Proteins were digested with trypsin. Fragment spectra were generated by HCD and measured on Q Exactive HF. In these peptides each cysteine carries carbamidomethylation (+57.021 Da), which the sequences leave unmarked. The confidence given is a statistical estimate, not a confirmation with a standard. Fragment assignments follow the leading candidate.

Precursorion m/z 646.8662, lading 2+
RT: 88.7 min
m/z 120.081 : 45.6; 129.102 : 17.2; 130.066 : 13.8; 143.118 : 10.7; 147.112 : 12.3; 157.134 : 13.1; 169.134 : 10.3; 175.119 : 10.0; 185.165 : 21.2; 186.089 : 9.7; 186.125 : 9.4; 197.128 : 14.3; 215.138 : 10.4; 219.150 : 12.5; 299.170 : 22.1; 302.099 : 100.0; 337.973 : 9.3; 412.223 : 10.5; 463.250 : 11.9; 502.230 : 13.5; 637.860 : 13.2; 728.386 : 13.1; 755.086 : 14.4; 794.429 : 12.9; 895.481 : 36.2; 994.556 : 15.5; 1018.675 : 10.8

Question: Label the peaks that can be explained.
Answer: y1 +K 147.112 | y4 +TSQ 463.250 | y7 +AFL 794.429 | y8 +T 895.481 | y9 +V 994.556 | b2 +QG 186.089 | b3 +I 299.170 | y1-H2O 129.102 | parent-H2O(2+) 637.860 | immonium F 120.081

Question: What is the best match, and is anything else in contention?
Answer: QGIVTAFLTSQK
Conf.: firm, 99%

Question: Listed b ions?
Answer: b2 and b3.

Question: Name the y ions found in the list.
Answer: y1, y4, y7, y8 and y9.